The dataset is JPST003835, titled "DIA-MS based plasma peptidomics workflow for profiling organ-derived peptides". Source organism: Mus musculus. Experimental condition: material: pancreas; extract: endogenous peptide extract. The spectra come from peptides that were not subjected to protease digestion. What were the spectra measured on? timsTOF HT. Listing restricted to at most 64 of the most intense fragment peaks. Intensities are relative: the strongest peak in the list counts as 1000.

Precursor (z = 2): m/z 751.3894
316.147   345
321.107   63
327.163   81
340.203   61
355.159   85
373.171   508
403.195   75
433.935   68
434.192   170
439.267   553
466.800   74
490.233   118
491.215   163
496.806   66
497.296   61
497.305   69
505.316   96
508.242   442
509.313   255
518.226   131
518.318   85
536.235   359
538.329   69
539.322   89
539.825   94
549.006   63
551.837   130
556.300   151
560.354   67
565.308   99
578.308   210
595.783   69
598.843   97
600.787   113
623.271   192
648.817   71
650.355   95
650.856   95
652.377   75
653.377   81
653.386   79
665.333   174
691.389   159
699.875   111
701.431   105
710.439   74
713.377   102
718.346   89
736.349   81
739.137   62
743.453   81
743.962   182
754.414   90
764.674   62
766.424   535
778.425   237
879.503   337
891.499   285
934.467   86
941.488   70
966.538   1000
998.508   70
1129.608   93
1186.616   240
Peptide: SDLGYSLNNVHLIG (very high)
Calculated mass: 1500.7573 Da
Bond coverage: 10 of 13
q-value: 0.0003
Species: Mus musculus
Residues the ladder does not order: S1-D2, L12-G14
Assigned peaks: 316.147 = b3, 355.159 = b4-H2O, 373.171 = b4, 439.267 = y4, 508.242 = a5, 518.226 = b5-H2O, 536.235 = b5, 538.329 = y5, 556.300 = y10-H2O²⁺, 565.308 = y10²⁺, 600.787 = b11²⁺, 623.271 = b6, 648.817 = b12-NH3²⁺, 650.355 = y12²⁺, 650.856 = y12²⁺ M+1, 652.377 = y6, 718.346 = b7-H2O, 736.349 = b7, 766.424 = y7, 879.503 = y8, 966.538 = y9, 1129.608 = y10, 1186.616 = y11